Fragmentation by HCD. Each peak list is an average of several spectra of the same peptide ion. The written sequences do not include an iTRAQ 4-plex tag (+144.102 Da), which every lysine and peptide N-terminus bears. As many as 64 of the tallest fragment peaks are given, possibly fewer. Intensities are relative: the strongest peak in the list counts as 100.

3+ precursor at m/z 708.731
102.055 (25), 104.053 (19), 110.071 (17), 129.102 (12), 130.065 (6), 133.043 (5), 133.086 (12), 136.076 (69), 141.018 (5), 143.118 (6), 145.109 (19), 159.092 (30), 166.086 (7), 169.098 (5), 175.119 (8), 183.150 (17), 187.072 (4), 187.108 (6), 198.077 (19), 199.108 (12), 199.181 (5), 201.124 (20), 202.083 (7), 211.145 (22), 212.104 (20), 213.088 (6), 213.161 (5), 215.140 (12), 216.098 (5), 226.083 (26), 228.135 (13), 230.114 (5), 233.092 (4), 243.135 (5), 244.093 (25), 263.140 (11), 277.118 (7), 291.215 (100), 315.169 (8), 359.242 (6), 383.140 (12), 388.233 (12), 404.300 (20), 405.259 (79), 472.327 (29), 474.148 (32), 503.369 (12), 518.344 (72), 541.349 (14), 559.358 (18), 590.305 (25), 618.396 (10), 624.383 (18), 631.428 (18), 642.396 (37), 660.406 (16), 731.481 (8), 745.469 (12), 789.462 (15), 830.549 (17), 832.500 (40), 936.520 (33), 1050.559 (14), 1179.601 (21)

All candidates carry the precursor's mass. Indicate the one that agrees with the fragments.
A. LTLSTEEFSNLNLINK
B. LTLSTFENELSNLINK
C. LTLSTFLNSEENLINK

Answer: B, LTLSTFENELSNLINK.

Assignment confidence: 0.99
Fragment matches: {"102.055": "imm(E)", "145.109": "whole tag", "201.124": "int LS", "202.083": "int SN", "215.140": "int TL", "216.098": "int EN-CO", "226.083": "int EN-H2O", "228.135": "int NL", "243.135": "int EL", "244.093": "int EN", "277.118": "int FE", "291.215": "y1", "315.169": "int LSN", "359.242": "b2", "388.233": "y2-NH3", "405.259": "y2", "472.327": "b3", "518.344": "y3", "541.349": "b4-H2O", "559.358": "b4", "631.428": "y4", "642.396": "b5-H2O", "660.406": "b5", "745.469": "y5", "789.462": "b6-H2O", "832.500": "y6", "936.520": "b7", "1050.559": "b8", "1179.601": "b9"}